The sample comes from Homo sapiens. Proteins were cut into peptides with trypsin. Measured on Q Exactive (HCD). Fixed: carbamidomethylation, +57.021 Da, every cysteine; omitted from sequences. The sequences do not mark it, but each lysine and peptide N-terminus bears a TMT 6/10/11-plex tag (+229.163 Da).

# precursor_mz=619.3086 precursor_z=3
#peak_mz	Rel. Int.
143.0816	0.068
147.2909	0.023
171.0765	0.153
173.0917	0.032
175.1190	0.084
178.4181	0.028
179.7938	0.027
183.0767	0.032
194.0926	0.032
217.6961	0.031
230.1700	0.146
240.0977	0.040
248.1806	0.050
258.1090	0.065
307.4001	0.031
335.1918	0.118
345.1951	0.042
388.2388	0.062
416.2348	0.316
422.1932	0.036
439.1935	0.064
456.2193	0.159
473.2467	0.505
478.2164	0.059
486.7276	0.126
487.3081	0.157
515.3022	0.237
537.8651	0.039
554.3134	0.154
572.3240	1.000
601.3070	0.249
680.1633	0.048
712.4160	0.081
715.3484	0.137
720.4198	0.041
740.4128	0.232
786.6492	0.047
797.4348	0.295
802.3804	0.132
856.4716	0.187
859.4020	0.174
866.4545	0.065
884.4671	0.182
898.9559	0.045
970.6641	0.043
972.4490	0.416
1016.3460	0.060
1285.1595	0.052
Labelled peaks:
y1	175.1190
y4	473.2467
y6	601.3070
y7	715.3484
y8	802.3804
y9	859.4020
y10	972.4490
y10(2+)	486.7276
b2	416.2348
b3	515.3022
b4	572.3240
b6	740.4128
b7	797.4348
b8	884.4671
y4-NH3	456.2193
y10-NH3(2+)	478.2164
b4-H2O	554.3134
b8-H2O	866.4545
a2	388.2388
a3	487.3081
a6	712.4160
a8	856.4716
internal P(ox)G-CO	143.0816
internal P(ox)G	171.0765
internal GSP(ox)-H2O	240.0977
internal GSP(ox)	258.1090
intact tag	230.1700
Top hit: GEVGPAGSP(ox)GSNGAP(ox)GQR (moderate)
Observed mass: 1854.904 Da